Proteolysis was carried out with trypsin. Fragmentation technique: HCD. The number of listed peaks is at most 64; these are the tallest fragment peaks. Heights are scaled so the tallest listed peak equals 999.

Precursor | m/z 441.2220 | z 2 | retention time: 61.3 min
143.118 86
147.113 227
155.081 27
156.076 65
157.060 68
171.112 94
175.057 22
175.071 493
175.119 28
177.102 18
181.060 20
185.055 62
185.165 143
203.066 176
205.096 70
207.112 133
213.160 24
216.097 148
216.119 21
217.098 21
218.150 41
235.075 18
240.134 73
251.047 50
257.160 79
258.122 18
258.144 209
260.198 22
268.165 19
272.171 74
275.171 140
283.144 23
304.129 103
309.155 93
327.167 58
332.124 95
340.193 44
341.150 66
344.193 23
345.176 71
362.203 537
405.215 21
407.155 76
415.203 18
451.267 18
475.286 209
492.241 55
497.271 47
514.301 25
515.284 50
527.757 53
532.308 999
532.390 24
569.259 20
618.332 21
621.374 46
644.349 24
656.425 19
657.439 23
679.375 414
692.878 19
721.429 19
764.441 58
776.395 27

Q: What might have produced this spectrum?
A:
1. DSFGISQK: 99%

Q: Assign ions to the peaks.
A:
* 532.308 = y5
* 362.203 = y3
* 175.071 = a2
* 679.375 = y6
* 147.113 = y1
* 475.286 = y4
* 258.144 = y2-NH3
* 203.066 = b2
* 216.097 = internal SQ
* 275.171 = y2
* 332.124 = b3-H2O
* 171.112 = internal GI
* 143.118 = internal GI-CO
* 257.160 = y2-H2O
* 407.155 = b4
* 345.176 = y3-NH3
* 205.096 = internal FG
* 185.055 = b2-H2O
* 515.284 = y5-NH3
* 340.193 = y6(2+)
* 514.301 = y5-H2O
* 344.193 = y3-H2O
* 217.098 = internal SQ isotope
* 405.215 = internal SFGI
* 177.102 = internal FG-CO

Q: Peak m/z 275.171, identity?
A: That's y2 at m/z 275.171, in other words the last 2 residues (QK), charge 1+.

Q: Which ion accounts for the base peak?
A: Assignment for m/z 532.308: y5, i.e. the last 5 residues (GISQK), charge 1+.

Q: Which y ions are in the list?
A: y1, y2, y3, y4, y5 and y6.